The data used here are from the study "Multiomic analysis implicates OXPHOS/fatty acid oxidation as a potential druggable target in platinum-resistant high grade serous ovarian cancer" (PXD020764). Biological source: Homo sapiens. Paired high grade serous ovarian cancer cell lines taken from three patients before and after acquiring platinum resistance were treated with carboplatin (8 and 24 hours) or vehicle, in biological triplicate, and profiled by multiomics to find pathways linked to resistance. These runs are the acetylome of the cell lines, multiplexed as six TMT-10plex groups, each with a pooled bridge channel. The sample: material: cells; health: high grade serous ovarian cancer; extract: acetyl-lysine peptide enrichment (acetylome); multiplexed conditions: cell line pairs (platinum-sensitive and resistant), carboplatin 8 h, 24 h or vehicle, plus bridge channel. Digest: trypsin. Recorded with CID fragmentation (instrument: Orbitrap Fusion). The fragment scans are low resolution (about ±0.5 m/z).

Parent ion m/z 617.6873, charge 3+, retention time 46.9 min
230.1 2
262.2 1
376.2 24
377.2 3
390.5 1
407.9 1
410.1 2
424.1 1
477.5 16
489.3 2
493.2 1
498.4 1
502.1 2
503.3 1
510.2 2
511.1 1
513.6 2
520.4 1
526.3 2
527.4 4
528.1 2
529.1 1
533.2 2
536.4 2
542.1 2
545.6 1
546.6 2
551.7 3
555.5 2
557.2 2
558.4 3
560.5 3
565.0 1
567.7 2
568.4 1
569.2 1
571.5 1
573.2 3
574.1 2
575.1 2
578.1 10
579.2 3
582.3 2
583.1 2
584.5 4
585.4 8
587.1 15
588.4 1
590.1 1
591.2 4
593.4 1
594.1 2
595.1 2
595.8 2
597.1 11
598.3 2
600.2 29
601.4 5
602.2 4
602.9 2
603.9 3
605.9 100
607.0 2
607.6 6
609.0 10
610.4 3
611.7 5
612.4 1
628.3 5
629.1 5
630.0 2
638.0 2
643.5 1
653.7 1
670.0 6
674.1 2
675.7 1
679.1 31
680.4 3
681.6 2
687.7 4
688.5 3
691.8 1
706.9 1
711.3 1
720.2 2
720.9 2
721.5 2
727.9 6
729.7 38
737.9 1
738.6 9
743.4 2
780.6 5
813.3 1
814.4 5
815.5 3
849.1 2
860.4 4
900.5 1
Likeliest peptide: (+229.16)-TSDPLASK(+42.01)TTTTK(+229.16)
ID confidence: 0.99
Mods: a TMT 6/10/11-plex tag on the N-terminus, acetylation on K8 and a TMT 6/10/11-plex tag on K13; Molecular formula: C74[13C]8H141N17[15N]2O28; Calculated mass: 1850.0403 Da; Precursor mass error: -0.1 ppm; Share of listed intensity explained: 30%; Taxon: Homo sapiens
Peak labels:
376.2,y1 +K(+229.16)
477.5,y2 +T
814.4,b6
587.1,b9^2+ +SK(+42.01)T
738.6,b12^2+ +TTT
578.1,y3 or b9-H2O^2+
679.1,y4 or b11-H2O^2+
729.7,b12-H2O^2+ or b12-NH3^2+
377.2,y1 isotope
815.5,b6 isotope